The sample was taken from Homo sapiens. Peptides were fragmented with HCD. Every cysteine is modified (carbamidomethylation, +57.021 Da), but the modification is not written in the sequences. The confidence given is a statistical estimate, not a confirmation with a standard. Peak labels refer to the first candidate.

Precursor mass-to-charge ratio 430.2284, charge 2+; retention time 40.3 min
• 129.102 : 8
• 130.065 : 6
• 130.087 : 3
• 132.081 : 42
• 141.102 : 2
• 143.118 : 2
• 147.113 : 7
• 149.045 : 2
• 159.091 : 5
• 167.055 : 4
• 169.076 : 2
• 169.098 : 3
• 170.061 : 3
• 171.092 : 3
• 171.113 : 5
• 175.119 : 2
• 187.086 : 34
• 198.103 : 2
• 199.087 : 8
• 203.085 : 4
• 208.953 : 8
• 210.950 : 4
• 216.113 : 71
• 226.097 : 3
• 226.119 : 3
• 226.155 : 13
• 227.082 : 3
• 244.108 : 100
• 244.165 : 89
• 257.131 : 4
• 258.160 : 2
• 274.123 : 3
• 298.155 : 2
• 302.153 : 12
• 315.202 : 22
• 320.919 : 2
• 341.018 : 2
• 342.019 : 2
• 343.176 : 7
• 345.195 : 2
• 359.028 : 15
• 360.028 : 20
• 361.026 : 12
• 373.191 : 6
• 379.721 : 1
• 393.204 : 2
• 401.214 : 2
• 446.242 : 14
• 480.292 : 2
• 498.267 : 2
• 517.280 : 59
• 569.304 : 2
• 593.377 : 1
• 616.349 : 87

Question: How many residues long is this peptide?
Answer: The peptide is 8 residues long.

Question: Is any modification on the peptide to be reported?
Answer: Nope.

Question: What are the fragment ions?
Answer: 147.11: y1, 244.17: y2, 315.20: y3, 446.24: y4, 517.28: y5, 616.35: y6, 244.11: b2, 343.18: b3, 129.10: y1-H2O, 130.09: y1-NH3, 226.16: y2-H2O, 393.20: y7-NH3++, 226.10: b2-H2O, 216.11: a2, 141.10: internal-AP-CO, 143.12: internal-VA-CO, 169.10: internal-AP, 171.11: internal-VA, 203.09: internal-AM, 274.12: internal-AMA, 302.15: internal-VAM, 373.19: internal-VAMA, 159.09: immonium W

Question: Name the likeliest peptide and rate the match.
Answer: {"GWVAMAPK": "99%"}